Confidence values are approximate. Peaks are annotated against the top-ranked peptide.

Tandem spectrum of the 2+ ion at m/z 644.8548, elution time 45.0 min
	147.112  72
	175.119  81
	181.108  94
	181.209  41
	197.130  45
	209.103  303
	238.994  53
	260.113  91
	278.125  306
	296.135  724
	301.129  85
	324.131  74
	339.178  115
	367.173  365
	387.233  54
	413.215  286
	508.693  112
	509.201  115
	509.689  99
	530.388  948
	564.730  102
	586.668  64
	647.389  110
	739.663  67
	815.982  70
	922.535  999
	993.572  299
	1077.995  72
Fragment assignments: y1 (147.112); y3 (413.215); y8 (922.535); y9 (993.572); b3 (296.135); b4 (367.173); b3-18 (278.125); a4 (339.178); int. HA-28 (181.108); int. PV (197.130); int. HA (209.103); int. PVLSIH (647.389)
Sequences that fit:
- ASHAPVLSIHEK (0.90)
Molecular formula: C57H93N17O17
Calculated mass: 1287.6935 Da
Precursor mass error: +1.2 ppm
Matched intensity: 64%
Protein's organism: Bdellovibrio bacteriovorus
Order not shown by the fragments: A1-H3, P5-I9, H10-E11

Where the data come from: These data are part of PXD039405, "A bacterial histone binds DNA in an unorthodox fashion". Sample details: organism: Bdellovibrio bacteriovorus; material: cells; extract: whole cell extract; method: Q Exactive, HCD, 120 min gradient. Proteins were digested with trypsin. The technique used to fragment the peptides was HCD.